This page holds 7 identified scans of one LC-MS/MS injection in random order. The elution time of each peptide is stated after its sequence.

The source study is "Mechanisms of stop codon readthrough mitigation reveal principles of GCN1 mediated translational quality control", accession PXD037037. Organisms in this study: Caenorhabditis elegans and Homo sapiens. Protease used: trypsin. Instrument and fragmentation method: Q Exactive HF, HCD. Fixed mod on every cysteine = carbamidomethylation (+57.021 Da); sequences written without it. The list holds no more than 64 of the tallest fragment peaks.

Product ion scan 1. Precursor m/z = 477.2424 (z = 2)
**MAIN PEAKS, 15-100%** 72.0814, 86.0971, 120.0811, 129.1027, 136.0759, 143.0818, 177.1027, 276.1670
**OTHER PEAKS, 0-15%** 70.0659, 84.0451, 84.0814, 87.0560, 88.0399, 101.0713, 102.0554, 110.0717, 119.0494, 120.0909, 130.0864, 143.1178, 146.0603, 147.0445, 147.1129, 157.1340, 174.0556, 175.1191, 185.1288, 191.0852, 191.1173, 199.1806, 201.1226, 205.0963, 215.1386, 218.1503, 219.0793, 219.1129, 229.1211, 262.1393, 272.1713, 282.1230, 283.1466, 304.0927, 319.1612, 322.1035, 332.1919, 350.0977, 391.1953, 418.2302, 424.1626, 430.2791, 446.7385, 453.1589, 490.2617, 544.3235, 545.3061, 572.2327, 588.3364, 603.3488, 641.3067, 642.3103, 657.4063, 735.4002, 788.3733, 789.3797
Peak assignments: 147.1129 (y1) | 262.1393 (y2) | 319.1612 (y3) | 418.2302 (y4) | 588.3364 (y6) | 735.4002 (y7) | 219.0793 (b2) | 129.1027 (y1-H2O) | 130.0864 (y1-NH3) | 191.0852 (a2) | 72.0814 (V immonium) | 84.0814 (K-NH3 immonium) | 88.0399 (D immonium) | 120.0811 (F immonium)
Leading candidate: SMFAVVGDK
Est. probability: 99%
Eluted at 82.9 min

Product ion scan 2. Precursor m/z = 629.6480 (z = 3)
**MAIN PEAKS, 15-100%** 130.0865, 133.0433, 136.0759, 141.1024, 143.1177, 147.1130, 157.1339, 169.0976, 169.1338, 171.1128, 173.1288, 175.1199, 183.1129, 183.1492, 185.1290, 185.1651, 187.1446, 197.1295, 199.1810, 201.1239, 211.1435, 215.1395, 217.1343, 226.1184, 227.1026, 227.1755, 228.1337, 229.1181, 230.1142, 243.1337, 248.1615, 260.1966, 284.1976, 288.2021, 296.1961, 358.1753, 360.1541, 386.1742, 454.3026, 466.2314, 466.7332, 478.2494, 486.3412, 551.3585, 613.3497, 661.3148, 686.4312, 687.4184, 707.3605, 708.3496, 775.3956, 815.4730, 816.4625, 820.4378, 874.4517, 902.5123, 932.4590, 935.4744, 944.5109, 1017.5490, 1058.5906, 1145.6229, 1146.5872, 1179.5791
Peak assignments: 147.1130 (y1) | 248.1615 (y2) | 478.2494 (y4) | 707.3605 (y6) | 820.4378 (y7) | 935.4744 (y8) | 1179.5791 (y10) | 185.1290 (b2) | 284.1976 (b3) | 708.3496 (b6) | 130.0865 (y1-NH3) | 661.3148 (y11-H2O^2) | 157.1339 (a2) | 360.1541 (int. PFD) | 133.0433 (C(cam) immonium) | 136.0759 (Y immonium)
Leading candidate: IAVYTCPFDLTQTETK
Est. probability: 99%
Eluted at 130.1 min

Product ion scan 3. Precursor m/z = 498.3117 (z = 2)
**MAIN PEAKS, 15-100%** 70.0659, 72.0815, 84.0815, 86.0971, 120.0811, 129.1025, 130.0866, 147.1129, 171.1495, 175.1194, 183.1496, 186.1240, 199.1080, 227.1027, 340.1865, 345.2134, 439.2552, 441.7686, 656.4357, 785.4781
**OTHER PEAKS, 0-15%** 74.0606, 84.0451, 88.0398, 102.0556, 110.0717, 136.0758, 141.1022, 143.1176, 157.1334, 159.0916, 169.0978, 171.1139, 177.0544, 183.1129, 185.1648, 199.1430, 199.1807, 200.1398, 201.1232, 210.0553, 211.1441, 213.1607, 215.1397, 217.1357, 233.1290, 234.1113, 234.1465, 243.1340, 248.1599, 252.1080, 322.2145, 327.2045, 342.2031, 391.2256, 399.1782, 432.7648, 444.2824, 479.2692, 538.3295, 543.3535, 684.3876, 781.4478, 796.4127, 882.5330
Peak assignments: 147.1129 (y1) | 248.1599 (y2) | 345.2134 (y3) | 444.2824 (y4) | 543.3535 (y5) | 656.4357 (y6) | 785.4781 (y7) | 882.5330 (y8) | 441.7686 (y8^2) | 211.1441 (b2) | 340.1865 (b3) | 129.1025 (y1-H2O) | 130.0866 (y1-NH3) | 327.2045 (y3-H2O) | 432.7648 (y8-H2O^2) | 183.1496 (a2) | 171.1139 (int. PT-CO) | 171.1495 (int. VV-CO) | 185.1648 (int. IV-CO) | 199.1080 (int. PT) | 199.1430 (int. VV) | 213.1607 (int. IV) | 215.1397 (int. EI-CO) | 227.1027 (int. PE) | 243.1340 (int. EI) | 342.2031 (int. EIV) | 439.2552 (int. PEIV) | 70.0659 (P immonium) | 72.0815 (V immonium) | 74.0606 (T immonium) | 84.0451 (E-H2O immonium) | 84.0815 (K-NH3 immonium) | 86.0971 (L/I immonium) | 102.0556 (E immonium)
Leading candidate: LPEIVVPTK
Est. probability: 99%
Eluted at 100.4 min

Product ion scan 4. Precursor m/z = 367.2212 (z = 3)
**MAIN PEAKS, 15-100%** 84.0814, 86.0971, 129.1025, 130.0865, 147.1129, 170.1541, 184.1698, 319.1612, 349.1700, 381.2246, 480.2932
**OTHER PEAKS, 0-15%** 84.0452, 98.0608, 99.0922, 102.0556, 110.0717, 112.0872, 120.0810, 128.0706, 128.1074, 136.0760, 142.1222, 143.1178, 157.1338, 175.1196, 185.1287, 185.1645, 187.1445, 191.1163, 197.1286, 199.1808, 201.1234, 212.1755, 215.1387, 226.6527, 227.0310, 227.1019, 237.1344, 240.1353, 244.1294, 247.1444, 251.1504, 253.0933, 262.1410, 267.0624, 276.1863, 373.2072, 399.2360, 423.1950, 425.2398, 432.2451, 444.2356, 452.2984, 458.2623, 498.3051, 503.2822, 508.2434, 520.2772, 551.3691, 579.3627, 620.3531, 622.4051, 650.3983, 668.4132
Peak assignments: 147.1129 (y1) | 262.1410 (y2) | 319.1612 (y3) | 432.2451 (y4) | 503.2822 (y5) | 399.2360 (b3) | 498.3051 (b4) | 668.4132 (b6) | 129.1025 (y1-H2O) | 130.0865 (y1-NH3) | 244.1294 (y2-H2O) | 381.2246 (b3-H2O) | 191.1163 (b3-H2O^2) | 480.2932 (b4-H2O) | 579.3627 (b5-H2O) | 650.3983 (b6-H2O) | 102.0556 (a1) | 215.1387 (a2) | 84.0452 (E-H2O immonium) | 84.0814 (K-NH3 immonium) | 86.0971 (L/I immonium) | 112.0872 (R-NH3 immonium)
Leading candidate: EIRVVAIGDK
Est. probability: 99%
Eluted at 62.7 min

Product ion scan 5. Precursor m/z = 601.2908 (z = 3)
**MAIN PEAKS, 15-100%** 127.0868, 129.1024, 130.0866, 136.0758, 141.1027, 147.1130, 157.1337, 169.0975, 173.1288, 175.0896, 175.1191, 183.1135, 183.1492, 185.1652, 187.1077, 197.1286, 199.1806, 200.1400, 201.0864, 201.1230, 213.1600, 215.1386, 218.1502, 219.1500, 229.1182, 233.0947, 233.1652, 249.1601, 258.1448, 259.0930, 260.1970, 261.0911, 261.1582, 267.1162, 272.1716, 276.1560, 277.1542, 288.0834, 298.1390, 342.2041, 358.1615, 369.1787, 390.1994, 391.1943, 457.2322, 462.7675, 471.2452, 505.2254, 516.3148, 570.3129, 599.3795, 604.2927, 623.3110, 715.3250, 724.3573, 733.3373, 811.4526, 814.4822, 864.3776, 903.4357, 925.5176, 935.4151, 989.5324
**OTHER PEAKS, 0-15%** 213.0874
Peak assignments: 147.1130 (y1) | 218.1502 (y2) | 390.1994 (y4) | 505.2254 (y5) | 604.2927 (y6) | 733.3373 (y7) | 864.3776 (y8) | 935.4151 (y9) | 213.1600 (b2) | 342.2041 (b3) | 471.2452 (b4) | 570.3129 (b5) | 129.1024 (y1-H2O) | 130.0866 (y1-NH3) | 200.1400 (y2-H2O) | 201.1230 (y2-NH3) | 715.3250 (y7-H2O) | 185.1652 (a2) | 141.1027 (int. PA-CO) | 169.0975 (int. PA) | 197.1286 (int. VP) | 201.0864 (int. AE) | 229.1182 (int. VE) | 233.0947 (int. ME-CO) | 259.0930 (int. EE) | 261.0911 (int. ME) | 288.0834 (int. DGD) | 298.1390 (int. PAE) | 358.1615 (int. VEE) | 369.1787 (int. PAEA) | 457.2322 (int. VEEV)
Leading candidate: IVEEVPAEAMEVDGDAK
Est. probability: 99%
Eluted at 100.9 min

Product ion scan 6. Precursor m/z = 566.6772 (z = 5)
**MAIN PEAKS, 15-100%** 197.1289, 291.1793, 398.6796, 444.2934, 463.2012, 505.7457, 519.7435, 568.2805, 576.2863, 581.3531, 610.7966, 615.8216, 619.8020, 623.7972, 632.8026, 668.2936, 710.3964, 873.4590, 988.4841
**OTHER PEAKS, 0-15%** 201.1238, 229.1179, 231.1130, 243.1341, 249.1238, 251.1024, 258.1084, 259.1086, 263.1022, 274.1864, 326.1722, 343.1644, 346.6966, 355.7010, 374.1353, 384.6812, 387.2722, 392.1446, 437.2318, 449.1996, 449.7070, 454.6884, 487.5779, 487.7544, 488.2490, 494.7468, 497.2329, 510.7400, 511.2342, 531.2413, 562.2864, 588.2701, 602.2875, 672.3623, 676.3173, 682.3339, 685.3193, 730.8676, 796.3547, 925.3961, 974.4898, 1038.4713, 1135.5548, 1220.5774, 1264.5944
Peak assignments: 274.1864 (y2) | 387.2722 (y3) | 444.2934 (y4) | 581.3531 (y5) | 291.1793 (y5^2) | 710.3964 (y6) | 355.7010 (y6^2) | 873.4590 (y7) | 437.2318 (y7^2) | 988.4841 (y8) | 494.7468 (y8^2) | 1135.5548 (y9) | 568.2805 (y9^2) | 1264.5944 (y10) | 632.8026 (y10^2) | 682.3339 (y11^2) | 730.8676 (y12^2) | 487.5779 (y12^3) | 668.2936 (b5) | 796.3547 (b6) | 398.6796 (b6^2) | 925.3961 (b7) | 463.2012 (b7^2) | 1038.4713 (b8) | 519.7435 (b8^2) | 576.2863 (b9^2) | 619.8020 (b10^2) | 685.3193 (b11^2) | 346.6966 (y6-H2O^2) | 623.7972 (y10-H2O^2) | 454.6884 (b7-NH3^2) | 510.7400 (b8-H2O^2) | 511.2342 (b8-NH3^2) | 1220.5774 (b10-H2O) | 610.7966 (b10-H2O^2) | 676.3173 (b11-H2O^2) | 197.1289 (int. PV) | 201.1238 (int. LS) | 229.1179 (int. VE) | 243.1341 (int. EL) | 258.1084 (int. QE) | 263.1022 (int. FD) | 326.1722 (int. PVE) | 374.1353 (int. EFD-H2O) | 392.1446 (int. EFD) | 588.2701 (int. PVEFD)
Leading candidate: MNREHQELLSMPVEFDYEHGLVR
Est. probability: 99%
Eluted at 129.9 min

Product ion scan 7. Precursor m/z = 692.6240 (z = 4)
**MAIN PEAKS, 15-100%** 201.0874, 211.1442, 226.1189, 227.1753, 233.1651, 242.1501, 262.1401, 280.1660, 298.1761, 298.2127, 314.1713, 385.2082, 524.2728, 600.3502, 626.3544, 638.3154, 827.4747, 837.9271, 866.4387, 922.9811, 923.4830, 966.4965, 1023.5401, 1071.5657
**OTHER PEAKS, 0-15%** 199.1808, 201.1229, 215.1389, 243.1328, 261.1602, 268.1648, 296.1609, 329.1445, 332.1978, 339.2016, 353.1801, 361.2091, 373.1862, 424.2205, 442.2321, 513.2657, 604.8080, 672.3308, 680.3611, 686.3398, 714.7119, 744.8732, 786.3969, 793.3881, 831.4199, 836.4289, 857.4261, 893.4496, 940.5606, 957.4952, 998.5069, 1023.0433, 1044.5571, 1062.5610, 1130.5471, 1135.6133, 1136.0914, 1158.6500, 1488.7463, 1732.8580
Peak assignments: 262.1401 (y2) | 361.2091 (y3) | 524.2728 (y4) | 638.3154 (y5) | 1044.5571 (y8) | 680.3611 (y11^2) | 1488.7463 (y12) | 744.8732 (y12^2) | 837.9271 (y14^2) | 866.4387 (y15^2) | 922.9811 (y16^2) | 966.4965 (y17^2) | 1023.0433 (y18^2) | 1071.5657 (y19^2) | 714.7119 (y19^3) | 314.1713 (b3) | 385.2082 (b4) | 626.3544 (b7) | 857.4261 (y15-H2O^2) | 957.4952 (y17-H2O^2) | 1062.5610 (y19-H2O^2) | 296.1609 (b3-H2O) | 201.0874 (int. EA) | 201.1229 (int. IS) | 211.1442 (int. PI) | 215.1389 (int. LE-CO) | 226.1189 (int. GAP) | 242.1501 (int. AIG) | 243.1328 (int. LE) | 280.1660 (int. PIS-H2O) | 298.1761 (int. PIS) | 339.2016 (int. IGAP) | 923.4830 (y16^2 M+1) | 1023.5401 (y18^2 M+1)
Leading candidate: ALEAIGAPISIGSVELSDRLHNYVDK
Est. probability: 98%
Eluted at 140.9 min